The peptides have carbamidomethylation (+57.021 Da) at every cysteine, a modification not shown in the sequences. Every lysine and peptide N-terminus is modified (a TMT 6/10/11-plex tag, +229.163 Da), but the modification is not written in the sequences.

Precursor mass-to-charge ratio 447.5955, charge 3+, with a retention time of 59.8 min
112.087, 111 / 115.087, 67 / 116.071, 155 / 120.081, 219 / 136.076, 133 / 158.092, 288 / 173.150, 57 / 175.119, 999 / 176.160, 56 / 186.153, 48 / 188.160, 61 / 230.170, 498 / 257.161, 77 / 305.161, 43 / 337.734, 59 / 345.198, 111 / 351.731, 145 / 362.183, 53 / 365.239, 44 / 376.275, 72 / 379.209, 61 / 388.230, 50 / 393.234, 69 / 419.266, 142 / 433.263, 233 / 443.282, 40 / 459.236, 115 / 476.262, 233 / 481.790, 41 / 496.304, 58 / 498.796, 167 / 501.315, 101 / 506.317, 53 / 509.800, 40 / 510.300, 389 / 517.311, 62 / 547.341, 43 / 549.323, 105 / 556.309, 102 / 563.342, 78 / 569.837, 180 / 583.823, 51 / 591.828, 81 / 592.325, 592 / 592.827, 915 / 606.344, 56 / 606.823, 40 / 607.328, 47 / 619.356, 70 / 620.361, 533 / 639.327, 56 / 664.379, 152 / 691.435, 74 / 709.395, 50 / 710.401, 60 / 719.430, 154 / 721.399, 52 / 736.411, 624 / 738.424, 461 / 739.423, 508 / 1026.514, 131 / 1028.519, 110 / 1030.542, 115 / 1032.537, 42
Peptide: DKYPGFR (99%)
PTMs: only the fixed ones
Chemical formula: C57[13C]8H99N13[15N]2O15
Monoisotopic mass: 1339.7654 Da
Error: -0.6 ppm
Share of listed intensity explained: 37%
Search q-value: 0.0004
Protein match: Uroporphyrinogen decarboxylase (hemE, P16891)
Location: 42-48
Organism: Synechococcus elongatus
Residues whose order the peaks leave open: none
Annotated peaks: 112.087 -> imm(R-NH3), 120.081 -> imm(F), 136.076 -> imm(Y), 158.092 -> y1-NH3, 175.119 -> y1, 230.170 -> cleaved tag, 305.161 -> y2-NH3, 345.198 -> b1, 351.731 -> b2^2+, 362.183 -> y3-NH3, 379.209 -> y3, 433.263 -> b3^2+, 459.236 -> y4-NH3, 476.262 -> y4, 481.790 -> b4^2+, 498.796 -> y6^2+, 510.300 -> b5^2+, 639.327 -> y5

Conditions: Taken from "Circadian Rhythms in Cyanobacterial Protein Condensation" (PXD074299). Sample: Synechococcus elongatus PCC 7942 = FACHB-805. Pellet and supernatant proteins chloroform-methanol extracted, trypsin digested, TMT labelled and fractionated; nano C18 Reprosil column, 180 min ACN gradient, Orbitrap Fusion Lumos DDA top20 HCD. Experimental condition: strain: PCC 7942; time: dusk; extract: insoluble pellet fraction. Protease for the digest: trypsin. Acquisition details: instrument Orbitrap Fusion Lumos, fragmentation HCD.